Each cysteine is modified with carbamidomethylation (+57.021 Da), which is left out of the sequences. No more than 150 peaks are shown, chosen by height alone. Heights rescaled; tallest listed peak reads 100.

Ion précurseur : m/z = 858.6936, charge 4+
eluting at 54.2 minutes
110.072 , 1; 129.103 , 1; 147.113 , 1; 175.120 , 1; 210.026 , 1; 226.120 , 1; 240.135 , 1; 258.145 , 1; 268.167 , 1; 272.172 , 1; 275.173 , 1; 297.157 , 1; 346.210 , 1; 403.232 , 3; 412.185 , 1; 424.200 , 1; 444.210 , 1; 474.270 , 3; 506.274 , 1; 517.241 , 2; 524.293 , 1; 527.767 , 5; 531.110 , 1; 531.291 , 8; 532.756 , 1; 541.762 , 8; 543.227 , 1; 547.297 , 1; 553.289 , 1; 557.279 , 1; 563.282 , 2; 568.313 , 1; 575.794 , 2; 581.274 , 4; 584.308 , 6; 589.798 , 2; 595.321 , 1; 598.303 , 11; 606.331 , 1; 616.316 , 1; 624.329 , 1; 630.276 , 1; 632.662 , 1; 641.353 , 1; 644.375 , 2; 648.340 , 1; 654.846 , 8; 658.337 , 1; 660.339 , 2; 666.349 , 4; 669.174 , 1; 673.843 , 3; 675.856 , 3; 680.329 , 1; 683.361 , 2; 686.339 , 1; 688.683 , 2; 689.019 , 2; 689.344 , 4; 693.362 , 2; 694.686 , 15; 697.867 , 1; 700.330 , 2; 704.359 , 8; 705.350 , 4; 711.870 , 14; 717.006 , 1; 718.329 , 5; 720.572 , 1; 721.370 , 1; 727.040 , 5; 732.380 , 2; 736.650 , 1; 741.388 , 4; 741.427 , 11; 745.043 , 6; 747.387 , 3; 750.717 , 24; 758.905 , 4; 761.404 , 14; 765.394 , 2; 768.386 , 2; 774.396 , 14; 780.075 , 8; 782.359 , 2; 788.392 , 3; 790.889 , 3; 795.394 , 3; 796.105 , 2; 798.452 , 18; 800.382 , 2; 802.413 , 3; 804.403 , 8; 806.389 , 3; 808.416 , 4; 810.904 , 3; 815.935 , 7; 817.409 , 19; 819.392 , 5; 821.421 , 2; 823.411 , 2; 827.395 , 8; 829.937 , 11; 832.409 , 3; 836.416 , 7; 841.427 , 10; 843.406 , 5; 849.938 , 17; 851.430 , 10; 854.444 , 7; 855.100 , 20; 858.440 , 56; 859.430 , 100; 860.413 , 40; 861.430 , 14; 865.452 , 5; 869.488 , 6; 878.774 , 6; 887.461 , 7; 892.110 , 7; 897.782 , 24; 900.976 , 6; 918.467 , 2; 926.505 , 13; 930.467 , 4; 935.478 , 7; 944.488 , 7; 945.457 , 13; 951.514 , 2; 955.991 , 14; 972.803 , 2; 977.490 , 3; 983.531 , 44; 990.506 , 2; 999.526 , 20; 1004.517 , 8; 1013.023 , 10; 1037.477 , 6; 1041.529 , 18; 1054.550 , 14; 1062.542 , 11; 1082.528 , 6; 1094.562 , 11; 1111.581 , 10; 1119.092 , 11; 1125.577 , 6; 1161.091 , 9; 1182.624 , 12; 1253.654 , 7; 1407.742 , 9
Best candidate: KGEEHHVQHLLNVHAASHGPAAQGGAGPLGAGAQK
Reliability: 0.99
Alternative assignments: n/a
PTMs: none
Elemental formula: C147H231N51O45
Precursor mass error: +2.8 ppm
Bond coverage: 31 of 34
Protein match: RNA recognition motif domain-containing protein (BN1205_015220, B9PGV5)
Position in protein: 485-519
Fragment assignments:
110.072	immonium H
129.103	y1-H2O
147.113	y1
226.120	int. GPA
240.135	int. PAA
258.145	y2-NH3
268.167	int. GPL
275.173	y2
297.157	b3-H2O
346.210	y3
403.232	y4
444.210	b4
474.270	y5
531.291	y6
532.756	b9-H2O++
541.762	b9++
581.274	b5
589.798	b10-NH3++
598.303	b10++
644.375	y7
654.846	b11++
675.856	y16++
694.686	b19+++
711.870	b12++
718.329	b6
727.040	b20+++
741.427	y8
750.717	b21+++
761.404	b13++
774.396	b22+++
798.452	y9
800.382	b7-NH3
817.409	b7
821.421	b14-NH3++
829.937	b14++
854.444	parent-NH3++++
855.100	b25+++
865.452	b15++
869.488	y10
878.774	b26+++
887.461	y21++
897.782	b27+++
900.976	b16++
926.505	y11
935.478	b17-H2O++
944.488	b17++
945.457	b8
955.991	y22++
983.531	y12
1004.517	b18-NH3++
1013.023	b18++
1041.529	b19++
1062.542	y24++
1082.528	b9
1094.562	y13-NH3
1111.581	y13
1119.092	y25++
1125.577	b21++
1161.091	b22++
1182.624	y14
1253.654	y15
1407.742	y17

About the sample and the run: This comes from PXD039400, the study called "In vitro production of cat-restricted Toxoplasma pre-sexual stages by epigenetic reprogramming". The study's record names Homo sapiens and Toxoplasma gondii RH. Conditions of this sample: strain: RH AP2XII-1 mAID / AP2XI-2 mAID; material: infected human foreskin fibroblast cells; genotype: AP2XII-1 and AP2XI-2 conditional double knockdown (auxin-inducible degron); treatment: indole-3-acetic acid (AP2 depletion); time: 48 h; medium: DMEM with 10% fetal bovine serum. Enzyme: trypsin. Spectra were acquired on Q Exactive HF.